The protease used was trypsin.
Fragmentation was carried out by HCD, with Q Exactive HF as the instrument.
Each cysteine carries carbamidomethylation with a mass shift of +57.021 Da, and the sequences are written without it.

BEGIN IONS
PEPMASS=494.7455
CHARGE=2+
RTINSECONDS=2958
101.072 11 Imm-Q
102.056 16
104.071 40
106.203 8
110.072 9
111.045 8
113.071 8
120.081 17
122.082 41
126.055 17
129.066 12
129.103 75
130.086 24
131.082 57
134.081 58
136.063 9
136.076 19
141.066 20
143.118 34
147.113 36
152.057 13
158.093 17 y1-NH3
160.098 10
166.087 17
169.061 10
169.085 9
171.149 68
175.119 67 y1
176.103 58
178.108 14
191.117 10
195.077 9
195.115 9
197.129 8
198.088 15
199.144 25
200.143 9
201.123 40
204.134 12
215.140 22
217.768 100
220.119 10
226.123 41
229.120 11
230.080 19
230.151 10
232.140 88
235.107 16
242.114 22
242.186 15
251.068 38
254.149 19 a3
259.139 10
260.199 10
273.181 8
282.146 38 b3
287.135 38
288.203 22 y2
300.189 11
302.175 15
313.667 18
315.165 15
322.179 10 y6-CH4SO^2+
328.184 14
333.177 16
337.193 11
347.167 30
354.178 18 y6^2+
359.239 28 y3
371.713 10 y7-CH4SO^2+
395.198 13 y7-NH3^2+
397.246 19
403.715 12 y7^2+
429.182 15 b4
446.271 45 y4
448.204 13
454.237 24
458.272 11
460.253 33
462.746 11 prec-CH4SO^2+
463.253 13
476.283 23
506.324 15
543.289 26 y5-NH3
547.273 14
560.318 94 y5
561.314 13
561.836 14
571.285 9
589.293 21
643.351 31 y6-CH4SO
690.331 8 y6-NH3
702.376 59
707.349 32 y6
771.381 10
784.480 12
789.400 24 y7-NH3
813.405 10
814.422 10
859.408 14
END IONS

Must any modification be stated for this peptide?
Yes, it has cyclisation to pyroglutamate on the N-terminus and oxidation on M4.

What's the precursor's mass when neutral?
First m/z − 1.00728, then × 2: 987.476 Da.

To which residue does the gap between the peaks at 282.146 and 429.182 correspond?
It works out to 147.036, which fits methionine (M) with oxidation (residue mass 147.035).

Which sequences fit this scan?
[-17.0265]-QAVM[+15.9949]NSALR
Estimated probability: 0.99
Also possible: none close